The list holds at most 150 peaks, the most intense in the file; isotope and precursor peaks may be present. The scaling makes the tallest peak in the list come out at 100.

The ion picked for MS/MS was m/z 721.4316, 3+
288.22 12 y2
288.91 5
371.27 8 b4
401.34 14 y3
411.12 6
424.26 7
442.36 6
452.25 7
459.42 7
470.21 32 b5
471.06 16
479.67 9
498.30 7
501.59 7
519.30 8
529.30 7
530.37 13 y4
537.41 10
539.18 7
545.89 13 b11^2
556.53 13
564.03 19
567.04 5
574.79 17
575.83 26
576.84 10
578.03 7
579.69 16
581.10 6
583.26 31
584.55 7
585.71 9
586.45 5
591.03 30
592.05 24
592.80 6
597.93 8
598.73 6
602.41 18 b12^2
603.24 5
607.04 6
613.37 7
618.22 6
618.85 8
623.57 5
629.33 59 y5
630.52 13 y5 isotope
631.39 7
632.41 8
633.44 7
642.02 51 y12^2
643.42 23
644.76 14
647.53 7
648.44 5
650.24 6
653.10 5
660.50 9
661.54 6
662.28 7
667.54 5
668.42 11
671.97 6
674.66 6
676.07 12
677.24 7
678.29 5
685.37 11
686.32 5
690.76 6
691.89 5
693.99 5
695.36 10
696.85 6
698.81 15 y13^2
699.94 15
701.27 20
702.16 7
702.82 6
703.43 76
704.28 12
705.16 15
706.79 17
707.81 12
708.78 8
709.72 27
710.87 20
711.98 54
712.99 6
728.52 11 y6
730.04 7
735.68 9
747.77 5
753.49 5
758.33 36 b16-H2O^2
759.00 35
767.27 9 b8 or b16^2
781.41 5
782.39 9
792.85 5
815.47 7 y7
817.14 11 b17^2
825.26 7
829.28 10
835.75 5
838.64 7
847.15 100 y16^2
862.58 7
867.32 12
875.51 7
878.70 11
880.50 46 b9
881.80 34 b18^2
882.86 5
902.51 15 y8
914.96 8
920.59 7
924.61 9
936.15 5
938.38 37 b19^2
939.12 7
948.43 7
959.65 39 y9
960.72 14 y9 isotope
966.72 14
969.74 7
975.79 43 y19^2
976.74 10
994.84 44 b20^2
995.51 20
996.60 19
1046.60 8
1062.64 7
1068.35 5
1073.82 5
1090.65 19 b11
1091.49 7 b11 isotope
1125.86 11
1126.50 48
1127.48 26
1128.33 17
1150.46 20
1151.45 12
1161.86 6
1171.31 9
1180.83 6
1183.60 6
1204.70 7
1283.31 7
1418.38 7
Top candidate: IVTGVPEAIPLIGSSVVELLR, probability 0.99
PTMs: none
Elemental formula: C99H172N24O29
Theoretical neutral mass: 2161.2722 Da
Intensity explained: 35%
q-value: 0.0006
Precursor neutral mass: 2161.273 Da
Order not fixed by the main ion series: I1-V2, T3-G4, P6-A8, P10-L11

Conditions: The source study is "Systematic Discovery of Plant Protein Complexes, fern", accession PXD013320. Organism: Ceratopteris richardii. Frozen fronds powdered, extracted in Tris/NaCl/NP40 buffer, fractionated by SEC (BioSep SEC-s4000), SP3 bead digestion with trypsin, C18 desalting, Orbitrap Fusion data-dependent CID, 75 min gradient. Conditions of this sample: run type: fraction series; material: frond extract; extract: native extract, size exclusion chromatography. The digest was prepared with trypsin. Instrument for these spectra: Orbitrap Fusion. Fragments were measured at unit resolution, so match them within 0.5 m/z.